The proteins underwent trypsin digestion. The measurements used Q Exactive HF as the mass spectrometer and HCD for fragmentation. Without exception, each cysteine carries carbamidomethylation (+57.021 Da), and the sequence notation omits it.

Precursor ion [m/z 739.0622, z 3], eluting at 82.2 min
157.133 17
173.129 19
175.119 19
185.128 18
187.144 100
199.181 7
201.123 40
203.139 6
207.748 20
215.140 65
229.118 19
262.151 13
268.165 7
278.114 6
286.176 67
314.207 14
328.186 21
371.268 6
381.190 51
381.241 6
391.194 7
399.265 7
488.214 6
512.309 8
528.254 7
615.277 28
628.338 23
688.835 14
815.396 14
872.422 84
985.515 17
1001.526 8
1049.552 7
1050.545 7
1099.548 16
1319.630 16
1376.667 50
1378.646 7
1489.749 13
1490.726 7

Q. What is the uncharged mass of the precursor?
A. 2214.165 Da, where the mass equals 3 times (m/z − 1.00728).

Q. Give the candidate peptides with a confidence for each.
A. TIAIVDLIGGYNIGTVSHESR
Chance of being right: 99%
Not ruled out: none

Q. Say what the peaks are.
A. internal IA-CO = 157.133; internal TV-CO = 173.129; y1 = 175.119; internal IA = 185.128; a2 = 187.144; internal TV = 201.123; b2 = 215.140; internal DL = 229.118; y2 = 262.151; b3-H2O = 268.165; internal YN = 278.114; b3 = 286.176; internal IVD = 328.186; a4 = 371.268; y3 = 391.194; b4 = 399.265; y4 = 528.254; y5 = 615.277; y13(2+) = 688.835; y7 = 815.396; y8 = 872.422; y9 = 985.515; y10 = 1099.548; y12 = 1319.630; y13 = 1376.667; y14 = 1489.749

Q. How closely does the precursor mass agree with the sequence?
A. The error is +0.1 ppm relative to the theoretical m/z of 739.0621.

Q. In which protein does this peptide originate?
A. Intraflagellar transport protein 172 homolog (IFT172, Q9UG01), residues 467 to 487.

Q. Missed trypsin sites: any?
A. No missed cleavages.

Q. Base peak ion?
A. m/z 187.144 is identified as a2, representing the first 2 residues (TI), charge 1+, minus CO.